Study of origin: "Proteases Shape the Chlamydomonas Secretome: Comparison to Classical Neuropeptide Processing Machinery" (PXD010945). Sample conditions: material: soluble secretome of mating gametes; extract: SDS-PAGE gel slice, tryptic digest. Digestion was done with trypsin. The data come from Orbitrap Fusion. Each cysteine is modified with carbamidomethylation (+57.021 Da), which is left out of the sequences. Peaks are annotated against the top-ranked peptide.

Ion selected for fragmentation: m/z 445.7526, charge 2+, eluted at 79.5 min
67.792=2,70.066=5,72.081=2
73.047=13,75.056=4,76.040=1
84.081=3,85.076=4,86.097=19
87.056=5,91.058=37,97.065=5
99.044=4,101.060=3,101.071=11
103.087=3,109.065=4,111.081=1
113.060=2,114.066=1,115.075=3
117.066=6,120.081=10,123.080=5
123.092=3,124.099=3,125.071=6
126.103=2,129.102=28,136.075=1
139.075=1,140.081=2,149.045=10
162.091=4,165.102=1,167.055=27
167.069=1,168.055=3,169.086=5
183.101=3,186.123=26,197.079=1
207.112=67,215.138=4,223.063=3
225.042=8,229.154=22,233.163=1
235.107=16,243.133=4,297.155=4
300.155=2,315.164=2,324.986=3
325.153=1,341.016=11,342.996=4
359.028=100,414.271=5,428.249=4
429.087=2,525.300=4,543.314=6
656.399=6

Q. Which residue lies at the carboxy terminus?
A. Leucine or isoleucine (L/I)

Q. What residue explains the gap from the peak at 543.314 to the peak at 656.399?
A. gap=113.085; residue=leucine or isoleucine (L/I); residue mass=113.084

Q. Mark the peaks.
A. {"207.112": "a2", "229.154": "y2", "86.097": "L/I immonium", "235.107": "b2", "120.081": "F immonium", "543.314": "y5", "656.399": "y6", "414.271": "y4", "70.066": "P immonium", "428.249": "internal-LEGK", "525.300": "y5-18", "297.155": "internal-EGK-18", "84.081": "K-17 immonium", "300.155": "internal-LEG", "315.164": "internal-EGK"}

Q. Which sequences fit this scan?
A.
  SFLEGKPL - firm

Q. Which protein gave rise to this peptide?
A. Carboxypeptidase (CHLRE_09g414800v5, A0A2K3DFV8), residues 604 to 611.

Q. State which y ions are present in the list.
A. y2, y4, y5 and y6.

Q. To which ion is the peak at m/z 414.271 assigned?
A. Peak at m/z 414.271, assigned y4: the last 4 residues (GKPL), charge 1+.

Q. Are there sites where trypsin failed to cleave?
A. No missed cleavages.